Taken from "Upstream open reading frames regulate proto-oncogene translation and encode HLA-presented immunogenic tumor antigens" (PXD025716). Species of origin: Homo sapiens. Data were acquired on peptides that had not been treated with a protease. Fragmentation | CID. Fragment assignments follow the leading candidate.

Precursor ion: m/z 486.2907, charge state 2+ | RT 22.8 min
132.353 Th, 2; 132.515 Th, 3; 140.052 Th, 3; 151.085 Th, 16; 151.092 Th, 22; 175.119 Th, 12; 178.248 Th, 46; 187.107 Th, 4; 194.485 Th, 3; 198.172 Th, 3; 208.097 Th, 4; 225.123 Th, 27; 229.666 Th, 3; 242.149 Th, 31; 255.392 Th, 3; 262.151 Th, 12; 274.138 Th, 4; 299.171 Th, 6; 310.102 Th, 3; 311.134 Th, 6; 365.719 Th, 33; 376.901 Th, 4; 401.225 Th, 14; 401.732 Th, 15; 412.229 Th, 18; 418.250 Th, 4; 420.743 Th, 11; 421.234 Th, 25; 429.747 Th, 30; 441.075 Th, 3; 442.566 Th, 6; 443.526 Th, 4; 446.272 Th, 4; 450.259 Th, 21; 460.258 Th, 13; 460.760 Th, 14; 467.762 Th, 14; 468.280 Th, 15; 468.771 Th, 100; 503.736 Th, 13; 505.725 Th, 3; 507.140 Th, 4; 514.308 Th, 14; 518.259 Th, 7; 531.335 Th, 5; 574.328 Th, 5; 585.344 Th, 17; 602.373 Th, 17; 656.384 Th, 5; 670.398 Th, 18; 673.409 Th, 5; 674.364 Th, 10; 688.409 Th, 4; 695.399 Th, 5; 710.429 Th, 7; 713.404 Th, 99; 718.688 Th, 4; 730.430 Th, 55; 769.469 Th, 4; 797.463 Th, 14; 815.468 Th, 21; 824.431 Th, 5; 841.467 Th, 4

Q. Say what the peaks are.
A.
mz,ion
175.119,y1 +R
262.151,y2 +S
418.250,y3 +R
531.335,y4 +L
602.373,y5 +A
673.409,y6 +A
730.430,y7 +G
365.719,y7(2+)
429.747,y8(2+) +Q
242.149,b2 +LQ
299.171,b3 +G
710.429,b7
797.463,b8 +S
401.225,y3-NH3
514.308,y4-NH3
585.344,y5-NH3
656.384,y6-NH3
713.404,y7-NH3
841.467,y8-NH3
420.743,y8-H2O(2+)
421.234,y8-NH3(2+)
225.123,b2-NH3
769.469,a8

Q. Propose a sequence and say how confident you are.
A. LQGAALRSR
How sure: confident, 99%
Other contenders: none close

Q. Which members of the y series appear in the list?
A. y1, y2, y3, y4, y5, y6, y7 and y8.

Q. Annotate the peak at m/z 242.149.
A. mz=242.149; ion=b2; description=the first 2 residues (LQ), charge 1+

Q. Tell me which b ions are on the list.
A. b2, b3, b7 and b8.

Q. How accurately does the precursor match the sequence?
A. The mass error is -0.4 ppm, as the calculated m/z is 486.2909.